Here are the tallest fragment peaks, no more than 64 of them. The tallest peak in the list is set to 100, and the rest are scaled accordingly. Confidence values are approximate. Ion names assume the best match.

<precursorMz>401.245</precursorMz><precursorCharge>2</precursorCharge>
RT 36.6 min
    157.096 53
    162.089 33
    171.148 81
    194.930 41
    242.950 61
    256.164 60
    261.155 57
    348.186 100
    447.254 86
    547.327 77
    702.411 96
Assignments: 261.155 y2 +NK, 348.186 y3 +S, 447.254 y4 +V, 702.411 y7 +GVV, 157.096 b2 +VG, 256.164 b3 +V
What it could be:
1. VGVVVSNK: 99%
Modified residues: none
Backbone bonds with an ion: 6 of 7
Observed mass: 800.475 Da
Residues whose order the peaks leave open: N7-K8

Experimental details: Recorded for this sample: organism: Trichodesmium; material: colonies of mixed morphology; setting: open ocean surface, subtropical Atlantic; extract: SDS protein extract, tryptic digest. The proteins had been digested by trypsin. For these measurements the instrument was Q Exactive HF.